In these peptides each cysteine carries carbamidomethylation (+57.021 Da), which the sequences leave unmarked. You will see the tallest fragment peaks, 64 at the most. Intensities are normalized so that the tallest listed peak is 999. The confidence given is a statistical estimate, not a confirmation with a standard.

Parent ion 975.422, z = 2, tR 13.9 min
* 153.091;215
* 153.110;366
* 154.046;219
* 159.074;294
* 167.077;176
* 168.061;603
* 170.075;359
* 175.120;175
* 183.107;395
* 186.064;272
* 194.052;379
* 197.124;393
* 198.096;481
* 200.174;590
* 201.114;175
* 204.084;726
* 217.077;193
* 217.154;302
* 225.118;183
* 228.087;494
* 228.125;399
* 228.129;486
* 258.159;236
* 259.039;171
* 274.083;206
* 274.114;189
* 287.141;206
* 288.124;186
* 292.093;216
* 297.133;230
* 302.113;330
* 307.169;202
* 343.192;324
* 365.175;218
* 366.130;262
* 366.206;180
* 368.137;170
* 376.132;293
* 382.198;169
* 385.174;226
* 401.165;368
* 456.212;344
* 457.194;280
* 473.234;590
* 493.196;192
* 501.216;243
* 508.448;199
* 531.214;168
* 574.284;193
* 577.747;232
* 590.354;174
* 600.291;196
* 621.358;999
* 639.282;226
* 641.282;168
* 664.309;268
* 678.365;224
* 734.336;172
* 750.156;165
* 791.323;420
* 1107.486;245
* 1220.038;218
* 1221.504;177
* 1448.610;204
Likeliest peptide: VWDTVENSDIGCTPGSGR
Chance of being right: 0.90
Modifications: only the fixed ones | Formula: C80H124N24O31S | Calculated mass: 1948.8585 Da | Intensity explained: 16% | Backbone bonds with an ion: 7 of 17 | Neutral mass: 1948.829 Da | Residues whose order the peaks leave open: V1-D3, V5-I10, P14-G17
Annotation: y1 = 175.120 | a2 = 258.159 | b3 = 401.165 | y5-17 = 456.212 | y5 = 473.234 | y10-18^2 = 501.216 | y6 = 574.284 | y7 = 734.336 | y8 = 791.323 | y14 = 1448.610

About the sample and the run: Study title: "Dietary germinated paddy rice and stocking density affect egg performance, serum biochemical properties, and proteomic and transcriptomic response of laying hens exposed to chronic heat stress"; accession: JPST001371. Sampled organism(s): Gallus gallus. Sample details: strain: Hy-line Brown; material: serum; heat stress: chronic cyclic 27-35 °C; method: nanoLC-MS/MS Q-TOF positive mode. Proteolysis was carried out with trypsin.